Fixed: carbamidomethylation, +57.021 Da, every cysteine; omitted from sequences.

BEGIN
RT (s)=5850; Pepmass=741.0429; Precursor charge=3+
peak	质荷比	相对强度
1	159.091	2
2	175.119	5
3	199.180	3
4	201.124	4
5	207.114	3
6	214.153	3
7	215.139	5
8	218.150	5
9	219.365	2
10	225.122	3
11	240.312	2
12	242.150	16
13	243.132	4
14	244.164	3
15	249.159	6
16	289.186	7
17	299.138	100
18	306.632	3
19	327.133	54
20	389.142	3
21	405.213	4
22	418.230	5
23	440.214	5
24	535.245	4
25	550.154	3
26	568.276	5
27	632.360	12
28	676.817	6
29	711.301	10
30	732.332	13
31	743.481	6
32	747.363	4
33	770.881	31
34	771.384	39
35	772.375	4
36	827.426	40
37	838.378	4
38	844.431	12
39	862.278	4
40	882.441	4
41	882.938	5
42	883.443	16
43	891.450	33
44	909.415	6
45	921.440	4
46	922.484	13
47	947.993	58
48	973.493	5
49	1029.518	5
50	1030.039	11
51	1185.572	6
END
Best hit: YYLQIAQRPDEPDTLEAAK - confident
PTMs: none
Formula: C99H153N25O33
Intensity explained: 77%
Bond coverage: 12 of 18
Protein: Nuclear pore complex protein Nup205 (NUP205, Q92621)
Protein positions: 1427-1445
Taxon: Homo sapiens
Residues whose order the peaks leave open: A6-R8, P9-D10, P12-D13, T14-L15, A18-K19
Peak identities: [(299.138, "a2"), (947.993, "y17²⁺"), (327.133, "b2"), (827.426, "y15²⁺"), (771.384, "y14²⁺+i"), (891.450, "y16²⁺"), (770.881, "y14²⁺"), (242.150, "int. LQ"), (632.360, "y6"), (844.431, "y8"), (289.186, "y3"), (1185.572, "y11"), (568.276, "b4"), (882.938, "y16-NH3²⁺"), (1029.518, "y18²⁺"), (218.150, "y2"), (440.214, "b3"), (973.493, "y9"), (418.230, "y4"), (215.139, "int. TL"), (201.124, "y2-NH3"), (882.441, "y16-H2O²⁺"), (405.213, "int. YLQ"), (243.132, "int. LE"), (225.122, "int. LE-H2O"), (214.153, "int. LQ-CO")]

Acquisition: Sample source (organism): Homo sapiens. Fragmentation was carried out by HCD.